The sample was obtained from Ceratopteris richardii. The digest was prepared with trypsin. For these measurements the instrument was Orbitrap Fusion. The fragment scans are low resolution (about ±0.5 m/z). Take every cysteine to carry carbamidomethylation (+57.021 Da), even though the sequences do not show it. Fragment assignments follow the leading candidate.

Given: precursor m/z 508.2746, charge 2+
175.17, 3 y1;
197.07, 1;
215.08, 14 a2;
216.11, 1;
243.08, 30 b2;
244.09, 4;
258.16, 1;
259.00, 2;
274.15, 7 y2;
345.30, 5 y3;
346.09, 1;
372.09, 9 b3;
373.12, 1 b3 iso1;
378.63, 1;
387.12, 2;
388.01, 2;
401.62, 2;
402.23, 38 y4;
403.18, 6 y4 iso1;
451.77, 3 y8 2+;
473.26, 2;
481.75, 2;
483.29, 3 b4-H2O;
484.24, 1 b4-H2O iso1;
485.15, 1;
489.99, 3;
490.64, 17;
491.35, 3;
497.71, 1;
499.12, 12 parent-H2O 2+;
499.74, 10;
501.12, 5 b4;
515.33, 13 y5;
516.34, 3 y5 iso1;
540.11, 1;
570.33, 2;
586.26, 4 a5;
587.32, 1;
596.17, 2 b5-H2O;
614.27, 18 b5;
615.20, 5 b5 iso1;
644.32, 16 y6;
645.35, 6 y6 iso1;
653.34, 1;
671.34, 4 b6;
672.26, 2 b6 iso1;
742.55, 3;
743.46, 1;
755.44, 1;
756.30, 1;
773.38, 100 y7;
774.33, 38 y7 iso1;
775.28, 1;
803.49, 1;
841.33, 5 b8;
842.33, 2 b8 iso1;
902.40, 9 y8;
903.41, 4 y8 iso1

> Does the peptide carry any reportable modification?
No, nothing to report.

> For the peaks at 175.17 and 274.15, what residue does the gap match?
Subtraction gives 98.98, which matches the residue mass of valine (V) (99.07).

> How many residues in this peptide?
The peptide has 9 residues.

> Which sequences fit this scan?
- IEEELGAVR (confidence 0.99)

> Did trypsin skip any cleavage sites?
None present.

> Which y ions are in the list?
y1, y2, y3, y4, y5, y6, y7 and y8.

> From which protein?
phosphopyruvate hydratase (KP509_08G051400, A0A8T2UCE3), residues 474 to 482.